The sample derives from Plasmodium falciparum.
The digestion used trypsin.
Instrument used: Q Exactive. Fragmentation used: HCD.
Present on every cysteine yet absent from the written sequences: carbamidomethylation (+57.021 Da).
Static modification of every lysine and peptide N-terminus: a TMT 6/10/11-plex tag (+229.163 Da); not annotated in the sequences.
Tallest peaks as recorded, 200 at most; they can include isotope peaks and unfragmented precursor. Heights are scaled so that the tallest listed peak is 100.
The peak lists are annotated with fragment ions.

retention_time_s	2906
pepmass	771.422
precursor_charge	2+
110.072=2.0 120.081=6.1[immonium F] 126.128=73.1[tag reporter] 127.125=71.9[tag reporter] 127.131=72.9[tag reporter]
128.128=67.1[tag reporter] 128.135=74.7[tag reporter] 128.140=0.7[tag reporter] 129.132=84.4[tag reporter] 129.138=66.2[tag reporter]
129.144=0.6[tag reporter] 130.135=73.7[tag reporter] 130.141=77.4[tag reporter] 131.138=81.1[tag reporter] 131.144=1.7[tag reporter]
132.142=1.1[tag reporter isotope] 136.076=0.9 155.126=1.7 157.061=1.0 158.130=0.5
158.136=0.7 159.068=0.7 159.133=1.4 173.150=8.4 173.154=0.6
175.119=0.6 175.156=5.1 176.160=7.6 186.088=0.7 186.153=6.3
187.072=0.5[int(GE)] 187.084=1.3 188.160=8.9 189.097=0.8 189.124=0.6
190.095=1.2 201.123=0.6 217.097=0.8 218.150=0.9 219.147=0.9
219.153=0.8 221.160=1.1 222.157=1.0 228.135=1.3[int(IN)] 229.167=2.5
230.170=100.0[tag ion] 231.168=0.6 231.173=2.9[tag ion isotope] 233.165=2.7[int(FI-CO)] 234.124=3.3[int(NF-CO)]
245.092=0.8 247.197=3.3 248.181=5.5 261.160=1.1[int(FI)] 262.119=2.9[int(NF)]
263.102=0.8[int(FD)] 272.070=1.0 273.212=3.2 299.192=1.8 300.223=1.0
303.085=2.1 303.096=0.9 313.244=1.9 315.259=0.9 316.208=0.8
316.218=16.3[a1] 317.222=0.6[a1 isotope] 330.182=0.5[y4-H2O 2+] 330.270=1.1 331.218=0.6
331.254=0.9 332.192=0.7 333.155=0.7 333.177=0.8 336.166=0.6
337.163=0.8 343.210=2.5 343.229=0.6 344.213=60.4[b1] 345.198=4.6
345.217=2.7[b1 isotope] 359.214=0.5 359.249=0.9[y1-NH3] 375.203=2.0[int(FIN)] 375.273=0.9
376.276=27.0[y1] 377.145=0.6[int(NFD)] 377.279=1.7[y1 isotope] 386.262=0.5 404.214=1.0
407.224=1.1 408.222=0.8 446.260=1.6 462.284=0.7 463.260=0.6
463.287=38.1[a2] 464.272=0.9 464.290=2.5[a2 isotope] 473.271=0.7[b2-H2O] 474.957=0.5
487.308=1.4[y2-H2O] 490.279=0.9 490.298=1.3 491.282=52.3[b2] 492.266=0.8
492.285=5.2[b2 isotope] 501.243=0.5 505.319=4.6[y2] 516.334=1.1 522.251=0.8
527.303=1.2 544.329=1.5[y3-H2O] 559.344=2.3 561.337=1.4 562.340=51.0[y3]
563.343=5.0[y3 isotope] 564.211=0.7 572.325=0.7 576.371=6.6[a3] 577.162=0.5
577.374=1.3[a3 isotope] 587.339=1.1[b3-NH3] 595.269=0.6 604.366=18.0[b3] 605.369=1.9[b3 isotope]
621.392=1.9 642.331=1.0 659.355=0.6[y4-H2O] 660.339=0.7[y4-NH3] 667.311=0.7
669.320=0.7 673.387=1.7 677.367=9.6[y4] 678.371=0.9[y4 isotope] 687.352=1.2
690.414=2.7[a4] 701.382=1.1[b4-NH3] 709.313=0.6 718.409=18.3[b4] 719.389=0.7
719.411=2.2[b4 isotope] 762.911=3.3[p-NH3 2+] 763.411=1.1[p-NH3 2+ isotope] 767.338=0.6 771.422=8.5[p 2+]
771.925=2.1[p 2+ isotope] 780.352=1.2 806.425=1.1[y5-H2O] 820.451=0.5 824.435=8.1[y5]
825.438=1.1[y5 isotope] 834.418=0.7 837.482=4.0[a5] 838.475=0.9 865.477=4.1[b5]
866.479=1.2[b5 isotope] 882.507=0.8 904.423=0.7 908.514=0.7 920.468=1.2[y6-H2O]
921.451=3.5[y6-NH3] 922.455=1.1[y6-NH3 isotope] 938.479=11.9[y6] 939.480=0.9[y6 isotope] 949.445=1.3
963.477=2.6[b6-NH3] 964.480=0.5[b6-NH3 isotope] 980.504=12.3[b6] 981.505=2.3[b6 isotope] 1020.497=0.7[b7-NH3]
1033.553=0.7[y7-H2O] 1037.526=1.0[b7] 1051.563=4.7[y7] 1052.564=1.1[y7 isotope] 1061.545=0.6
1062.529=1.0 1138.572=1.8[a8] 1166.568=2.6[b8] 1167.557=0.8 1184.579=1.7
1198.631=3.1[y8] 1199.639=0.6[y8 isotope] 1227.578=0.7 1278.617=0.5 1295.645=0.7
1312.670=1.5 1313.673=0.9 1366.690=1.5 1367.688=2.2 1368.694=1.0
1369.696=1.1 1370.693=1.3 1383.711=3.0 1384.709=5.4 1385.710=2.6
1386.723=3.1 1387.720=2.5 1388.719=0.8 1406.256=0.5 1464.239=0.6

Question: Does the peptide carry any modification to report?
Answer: No, none to report.

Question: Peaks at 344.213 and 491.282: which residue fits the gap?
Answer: Peak-to-peak difference 147.069; matches phenylalanine (F), residue mass 147.068.

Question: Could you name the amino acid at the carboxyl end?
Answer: Lysine, written K.

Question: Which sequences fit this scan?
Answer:
- NFINFDGEK | secure, 99%

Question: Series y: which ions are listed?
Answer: y1, y2, y3, y4, y5, y6, y7 and y8.

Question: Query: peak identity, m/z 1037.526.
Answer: It is b7 at m/z 1037.526: the first 7 residues (NFINFDG), charge 1+.

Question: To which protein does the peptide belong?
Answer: type I protein arginine methyltransferase (PF3D7_1426200, Q8ILK1), residues 66 to 74.

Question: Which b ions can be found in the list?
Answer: b1, b2, b3, b4, b5, b6, b7 and b8.